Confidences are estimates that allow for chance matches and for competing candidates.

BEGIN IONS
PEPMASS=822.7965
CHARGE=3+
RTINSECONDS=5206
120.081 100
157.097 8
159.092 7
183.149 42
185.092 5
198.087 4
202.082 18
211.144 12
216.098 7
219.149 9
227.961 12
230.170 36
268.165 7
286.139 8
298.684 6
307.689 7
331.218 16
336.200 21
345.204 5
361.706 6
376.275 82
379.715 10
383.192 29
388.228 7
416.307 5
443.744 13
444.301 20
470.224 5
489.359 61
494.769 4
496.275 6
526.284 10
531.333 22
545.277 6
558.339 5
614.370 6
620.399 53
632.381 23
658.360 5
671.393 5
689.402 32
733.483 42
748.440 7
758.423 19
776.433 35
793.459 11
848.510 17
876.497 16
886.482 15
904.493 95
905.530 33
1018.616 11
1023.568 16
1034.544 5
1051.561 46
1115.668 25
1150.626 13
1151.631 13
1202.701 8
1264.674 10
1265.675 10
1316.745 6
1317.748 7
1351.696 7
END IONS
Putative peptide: (+229.16)-TISTGSQFVNSPIGDLMIK(+229.16), 99%
Modifications: a TMT 6/10/11-plex tag on the N-terminus and a TMT 6/10/11-plex tag on K19; Molecular formula: C104[13C]8H186N24[15N]2O33S; Precursor mass error: +2.9 ppm; Backbone bonds with an ion: 18 of 18; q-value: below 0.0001; Protein: RE54320p (Dmel\CG14110, Q8SXH1); Protein's organism: Drosophila melanogaster; Stretches of unproven order: none
Annotation:
* 120.081 = immonium F
* 904.493 = b7
* 376.275 = y1
* 489.359 = y2
* 620.399 = y3
* 1051.561 = b8
* 183.149 = int PI-CO
* 733.483 = y4
* 230.170 = tag ion
* 776.433 = b6
* 905.530 = y6
* 689.402 = b5
* 383.192 = int PIGD
* 1115.668 = y8
* 632.381 = b4
* 531.333 = b3
* 444.301 = b2
* 758.423 = b6-H2O
* 202.082 = int NS
* 848.510 = y5
* 1023.568 = a8
* 331.218 = b1
* 876.497 = a7
* 886.482 = b7-H2O
* 1151.631 = b9 isotope
* 1150.626 = b9
* 211.144 = int PI
* 1018.616 = y7
* 1265.675 = b10 isotope
* 1264.674 = b10
* 286.139 = int IGD
* 1202.701 = y9
* 157.097 = int SP-CO
* 1351.696 = b11
* 216.098 = int SQ
* 268.165 = int PIG
* 748.440 = a6
* 1317.748 = y10 isotope
* 1316.745 = y10
* 496.275 = int PIGDL
* 614.370 = b4-H2O
* 558.339 = y8 2+
* 416.307 = a2
* 185.092 = int SP
* 671.393 = b5-H2O
* 1034.544 = b8-NH3
* 198.087 = int SQ-H2O

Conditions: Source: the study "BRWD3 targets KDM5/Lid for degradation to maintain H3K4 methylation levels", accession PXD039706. Species of origin: Drosophila melanogaster. Sample details: material: embryos; time: 18-24 h after egg laying; extract: anti-HA immunoprecipitation; mixed conditions: BRWD3-HA IP and Oregon-R control IP, 3 replicates each. The digest was prepared with trypsin. Setup: Orbitrap Fusion, HCD.